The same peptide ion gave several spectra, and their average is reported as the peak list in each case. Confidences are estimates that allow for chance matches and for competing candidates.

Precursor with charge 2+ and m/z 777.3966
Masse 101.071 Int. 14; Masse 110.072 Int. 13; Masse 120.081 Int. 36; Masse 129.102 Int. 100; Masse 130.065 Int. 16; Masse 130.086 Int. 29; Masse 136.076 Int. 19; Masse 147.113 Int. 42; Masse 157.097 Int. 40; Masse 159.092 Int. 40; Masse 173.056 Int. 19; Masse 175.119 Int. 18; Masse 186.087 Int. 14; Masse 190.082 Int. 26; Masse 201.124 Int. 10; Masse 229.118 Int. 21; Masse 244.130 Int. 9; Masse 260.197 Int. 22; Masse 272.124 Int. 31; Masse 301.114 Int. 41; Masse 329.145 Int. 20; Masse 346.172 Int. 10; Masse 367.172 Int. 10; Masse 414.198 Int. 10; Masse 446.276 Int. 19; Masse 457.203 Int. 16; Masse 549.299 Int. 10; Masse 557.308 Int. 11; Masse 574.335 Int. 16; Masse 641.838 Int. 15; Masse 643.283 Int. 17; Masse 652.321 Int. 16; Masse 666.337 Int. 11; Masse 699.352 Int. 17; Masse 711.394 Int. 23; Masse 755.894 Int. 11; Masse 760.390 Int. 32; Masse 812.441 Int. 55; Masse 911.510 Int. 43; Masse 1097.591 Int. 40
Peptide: (carb)-IDGQWVTHQWLK
Assignment confidence: confident, 99%
Next best: none in contention
Modifications: carbamylation on the N-terminus
Formula: C72H104N20O19
Cleavages seen: 11 of 11
Species: Escherichia coli
Order not fixed by the main ion series: none
Interpreted peaks:
101.071,Imm-Q
110.072,Imm-H
129.102,a1
130.086,y1-NH3
147.113,y1
157.097,b1
159.092,Imm-W
173.056,int(DG)
186.087,int(GQ)
201.124,int(VT)
244.130,a2
260.197,y2
272.124,b2
301.114,int(DGQ)
329.145,b3
367.172,int(THQ)
446.276,y3
457.203,b4
549.299,y8++
557.308,y4-NH3
574.335,y4
641.838,y10++
643.283,b5
699.352,y11++
711.394,y5
812.441,y6
911.510,y7
1097.591,y8

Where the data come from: Derived from Escherichia coli. Fragmented by HCD.